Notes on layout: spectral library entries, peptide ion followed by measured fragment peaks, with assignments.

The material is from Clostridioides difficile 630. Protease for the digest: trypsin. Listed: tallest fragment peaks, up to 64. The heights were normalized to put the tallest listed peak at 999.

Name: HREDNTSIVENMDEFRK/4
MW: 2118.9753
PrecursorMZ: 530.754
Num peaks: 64
322.188 23
368.163 19 b_6-H2O++
369.123 52
402.674 52
411.679 64 b_7-H2O++
420.685 44 b_7++
433.221 39 internal EFR
450.284 156 y_3+
451.232 71
454.223 22
459.216 27
463.230 29
468.221 99 b_8-H2O++
470.223 58 y_7++
477.227 93 b_8++
517.756 46 b_9-H2O++
522.248 33
525.739 65 y_8-H2O++
526.251 70 prec-H2O++++
526.501 68 prec-NH3++++
526.762 129 b_9++
534.745 61 y_8++
537.730 23
538.239 135 b_4+
548.249 36 internal DEFR
561.318 60 y_4-H2O+
566.260 129
579.328 300 y_4+
582.278 32 b_10-H2O++
584.281 186 y_9++
587.420 21
589.232 22
591.284 77 b_10++
652.284 195 b_5+
676.346 251 y_5-H2O+
694.356 999 y_5+
697.301 96
735.322 197 b_6-H2O+
804.334 145
807.387 90 y_6-H2O+
811.346 191
822.356 673 b_7-H2O+
825.401 251 y_6+
840.367 96 b_7+
921.424 260 y_7-H2O+
925.458 193 a_8+
935.441 157 b_8-H2O+
939.444 444 y_7+
953.450 680 b_8+
1039.467 101
1050.475 315 y_8-H2O+
1052.521 144 b_9+
1068.489 326 y_8+
1167.557 240 y_9+
1277.595 83 b_11-H2O+
1280.637 333 y_10+
1295.605 243 b_11+
1367.670 409 y_11+
1468.719 92 y_12+
1582.764 253 y_13+
3142.257 255
3173.361 772
4510.846 265
4527.569 261
How sure: very high